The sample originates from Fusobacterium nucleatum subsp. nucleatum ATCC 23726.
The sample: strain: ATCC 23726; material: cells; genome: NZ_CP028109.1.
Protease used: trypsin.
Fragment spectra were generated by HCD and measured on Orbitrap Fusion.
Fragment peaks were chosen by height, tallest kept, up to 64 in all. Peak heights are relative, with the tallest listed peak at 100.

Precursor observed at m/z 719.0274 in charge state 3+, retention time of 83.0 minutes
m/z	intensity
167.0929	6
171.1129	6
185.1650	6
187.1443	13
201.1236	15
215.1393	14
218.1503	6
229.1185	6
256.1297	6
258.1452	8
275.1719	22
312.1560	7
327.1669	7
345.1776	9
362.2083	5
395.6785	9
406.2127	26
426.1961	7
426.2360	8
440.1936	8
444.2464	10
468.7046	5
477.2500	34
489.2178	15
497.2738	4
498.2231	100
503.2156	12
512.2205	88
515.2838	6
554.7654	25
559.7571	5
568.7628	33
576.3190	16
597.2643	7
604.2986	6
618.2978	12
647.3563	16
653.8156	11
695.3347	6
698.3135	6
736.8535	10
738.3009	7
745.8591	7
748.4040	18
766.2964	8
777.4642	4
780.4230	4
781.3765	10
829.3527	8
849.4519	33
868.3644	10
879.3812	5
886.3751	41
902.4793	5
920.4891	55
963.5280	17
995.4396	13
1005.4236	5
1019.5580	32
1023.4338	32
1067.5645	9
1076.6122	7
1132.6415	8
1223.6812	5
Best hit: SGLSDHTMGHLVATTAVAMGAK (0.99)
Molecular formula: C90H151N27O30S2
Monoisotopic mass: 2154.0562 Da
Precursor mass error: +2.0 ppm
Share of listed intensity explained: 65%
Backbone bonds with an ion: 17 of 21
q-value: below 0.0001
Protein match: Pseudaminic acid synthase (pseI, D5RFF8)
Fragment assignments: 218.1503 [y(2)], 275.1719 [y(3)], 406.2127 [y(4)], 477.2500 [y(5)], 576.3190 [y(6)], 647.3563 [y(7)], 748.4040 [y(8)], 849.4519 [y(9)], 920.4891 [y(10)], 1019.5580 [y(11)], 1132.6415 [y(12)], 258.1452 [b(3)], 345.1776 [b(4)], 597.2643 [b(6)], 698.3135 [b(7)], 829.3527 [b(8)], 886.3751 [b(9)], 1023.4338 [b(10)], 512.2205 [b(10)^2], 568.7628 [b(11)^2], 618.2978 [b(12)^2], 653.8156 [b(13)^2], 201.1236 [y(2)-NH3], 902.4793 [y(10)-H2O], 327.1669 [b(4)-H2O], 868.3644 [b(9)-H2O], 1005.4236 [b(10)-H2O], 503.2156 [b(10)-H2O^2], 559.7571 [b(11)-H2O^2], 695.3347 [b(14)-H2O^2], 745.8591 [b(15)-H2O^2], 781.3765 [b(16)-H2O^2], 995.4396 [a(10)], 171.1129 [int. GL]